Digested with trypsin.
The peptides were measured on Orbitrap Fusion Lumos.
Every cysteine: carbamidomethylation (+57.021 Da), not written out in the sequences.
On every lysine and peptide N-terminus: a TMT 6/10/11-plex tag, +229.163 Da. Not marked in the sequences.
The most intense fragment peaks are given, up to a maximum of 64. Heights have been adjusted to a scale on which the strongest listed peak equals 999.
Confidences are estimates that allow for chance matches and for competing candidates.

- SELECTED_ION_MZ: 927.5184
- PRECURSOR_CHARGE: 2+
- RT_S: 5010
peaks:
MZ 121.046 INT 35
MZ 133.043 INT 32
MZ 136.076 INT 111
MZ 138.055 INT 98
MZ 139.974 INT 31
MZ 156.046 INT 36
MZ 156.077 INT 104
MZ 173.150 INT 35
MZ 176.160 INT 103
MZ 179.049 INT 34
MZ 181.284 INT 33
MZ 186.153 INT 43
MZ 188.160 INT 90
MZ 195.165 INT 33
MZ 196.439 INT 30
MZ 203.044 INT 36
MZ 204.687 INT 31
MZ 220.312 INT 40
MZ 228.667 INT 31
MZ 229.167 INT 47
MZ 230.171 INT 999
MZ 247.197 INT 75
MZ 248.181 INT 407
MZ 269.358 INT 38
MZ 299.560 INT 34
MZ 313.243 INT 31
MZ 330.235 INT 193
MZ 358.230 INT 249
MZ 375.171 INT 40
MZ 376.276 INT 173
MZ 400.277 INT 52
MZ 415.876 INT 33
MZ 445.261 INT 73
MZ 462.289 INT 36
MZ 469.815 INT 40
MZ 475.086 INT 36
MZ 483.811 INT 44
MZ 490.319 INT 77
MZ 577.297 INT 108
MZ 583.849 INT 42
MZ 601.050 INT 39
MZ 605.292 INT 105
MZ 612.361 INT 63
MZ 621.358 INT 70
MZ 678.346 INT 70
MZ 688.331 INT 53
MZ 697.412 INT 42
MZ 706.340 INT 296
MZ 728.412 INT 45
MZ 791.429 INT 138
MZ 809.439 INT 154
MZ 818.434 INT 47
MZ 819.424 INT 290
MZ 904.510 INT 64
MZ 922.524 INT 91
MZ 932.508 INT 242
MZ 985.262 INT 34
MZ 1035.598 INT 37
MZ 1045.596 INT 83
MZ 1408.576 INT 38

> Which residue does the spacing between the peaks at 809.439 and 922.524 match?
That is a gap of 113.085, so it matches leucine or isoleucine (L/I) (residue mass 113.084).

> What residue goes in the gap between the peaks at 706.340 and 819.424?
The two peaks differ by 113.084; this matches leucine or isoleucine (L/I), residue mass 113.084.

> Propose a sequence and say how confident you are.
QSCTILISTMNK
Reliability: almost certain, 99%

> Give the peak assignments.
133.043	C(cam) immonium
230.171	intact tag
330.235	a1
358.230	b1
375.171	int. CTI
376.276	y1
445.261	b2
490.319	y2
577.297	a3
605.292	b3
621.358	y3
678.346	a4
688.331	b4-H2O
706.340	b4
791.429	y5-H2O
809.439	y5
819.424	b5
904.510	y6-H2O
922.524	y6
932.508	b6
1045.596	b7

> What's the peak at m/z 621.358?
That's y3 at m/z 621.358, in other words the last 3 residues (MNK), charge 1+.